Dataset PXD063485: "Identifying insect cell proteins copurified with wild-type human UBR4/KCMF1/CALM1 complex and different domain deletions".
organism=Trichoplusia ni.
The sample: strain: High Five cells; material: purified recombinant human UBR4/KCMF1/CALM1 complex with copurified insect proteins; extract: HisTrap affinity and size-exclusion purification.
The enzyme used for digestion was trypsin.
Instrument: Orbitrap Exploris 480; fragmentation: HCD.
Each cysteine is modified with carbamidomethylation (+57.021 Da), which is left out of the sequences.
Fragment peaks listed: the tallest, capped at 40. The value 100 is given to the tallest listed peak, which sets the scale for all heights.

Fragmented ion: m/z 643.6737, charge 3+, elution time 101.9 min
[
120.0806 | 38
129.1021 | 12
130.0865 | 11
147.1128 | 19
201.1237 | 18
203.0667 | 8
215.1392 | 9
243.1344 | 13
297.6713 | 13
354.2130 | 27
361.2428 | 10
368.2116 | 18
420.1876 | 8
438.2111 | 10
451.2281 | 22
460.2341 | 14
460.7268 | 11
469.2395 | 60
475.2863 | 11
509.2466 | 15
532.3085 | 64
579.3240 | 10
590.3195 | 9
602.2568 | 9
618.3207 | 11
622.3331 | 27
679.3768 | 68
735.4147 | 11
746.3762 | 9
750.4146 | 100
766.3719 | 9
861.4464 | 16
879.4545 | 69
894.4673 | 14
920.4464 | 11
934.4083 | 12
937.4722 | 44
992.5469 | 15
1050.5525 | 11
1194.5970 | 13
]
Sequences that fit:
1. (+43.01)-KHEALLSDLEAFGNTIK - likely
2. K(+43.01)HEALLSDLEAFGNTIK - unlikely
The doubt is over which residue is modified.
Protein match: Spectrin alpha chain isoform X1 (LOC113494614, A0A7E5VKL6)
Position in protein: 935-951
Protein's organism: Trichoplusia ni
Neutral mass: 1927.999 Da
Peak identities under the best match:
  120.0806 immonium F
  129.1021 y1-H2O+
  130.0865 y1-NH3+
  147.1128 y1+
  201.1237 internal LS
  203.0667 internal SD
  215.1392 internal TI
  243.1344 internal LE
  361.2428 y3+
  368.2116 b6++
  420.1876 internal FGNT
  438.2111 b3+
  451.2281 internal HEAL
  460.2341 b8-H2O++
  460.7268 b8-NH3++
  469.2395 b8++
  475.2863 y4+
  509.2466 b4+
  532.3085 y5+
  622.3331 b5+
  679.3768 y6+
  735.4147 b6+
  750.4146 y7+
  861.4464 y8-H2O+
  879.4545 y8+
  920.4464 b8-NH3+
  937.4722 b8+
  992.5469 y9+
  1050.5525 b9+
  1194.5970 y11+